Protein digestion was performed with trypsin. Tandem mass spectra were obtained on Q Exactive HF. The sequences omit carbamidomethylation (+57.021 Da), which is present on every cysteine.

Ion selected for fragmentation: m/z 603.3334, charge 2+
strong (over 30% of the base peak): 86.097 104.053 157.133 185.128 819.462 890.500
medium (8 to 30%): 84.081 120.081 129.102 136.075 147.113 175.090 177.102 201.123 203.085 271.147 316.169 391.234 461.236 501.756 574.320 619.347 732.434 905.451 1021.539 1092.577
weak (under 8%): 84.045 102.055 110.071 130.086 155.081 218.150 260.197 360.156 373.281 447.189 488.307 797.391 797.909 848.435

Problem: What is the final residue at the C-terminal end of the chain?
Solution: Lysine, symbol K.

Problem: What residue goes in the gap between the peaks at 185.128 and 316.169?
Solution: The residue matching the gap of 131.041 is methionine (M), residue mass 131.040.

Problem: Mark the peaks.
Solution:
m/z 147.113: y1+ +K
m/z 260.197: y2+ +L
m/z 373.281: y3+ +I
m/z 488.307: y4+ +D
m/z 619.347: y5+ +M
m/z 732.434: y6+ +I
m/z 819.462: y7+ +S
m/z 890.500: y8+ +A
m/z 1021.539: y9+ +M
m/z 1092.577: y10+ +A
m/z 185.128: b2+ +LA
m/z 316.169: b3+ +M
m/z 129.102: y1-H2O+
m/z 130.086: y1-NH3+
m/z 157.133: a2+
m/z 175.090: int. AM-CO
m/z 201.123: int. SI
m/z 203.085: int. AM
m/z 360.156: int. IMD
m/z 447.189: int. SIMD
m/z 84.081: Imm-K-NH3
m/z 86.097: Imm-L/I
m/z 104.053: Imm-M

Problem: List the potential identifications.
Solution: LAMASIMDILK 99%

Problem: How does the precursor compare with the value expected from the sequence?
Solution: Expected m/z 603.3353; deviation -3.1 ppm.

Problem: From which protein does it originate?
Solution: Scavenger receptor class B member 1 (A0A7M7G348), residues 166 to 176 (not unique: other genes encoding it, 1).

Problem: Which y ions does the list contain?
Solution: y1, y2, y3, y4, y5, y6, y7, y8, y9 and y10.

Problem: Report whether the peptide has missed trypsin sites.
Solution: Zero missed sites.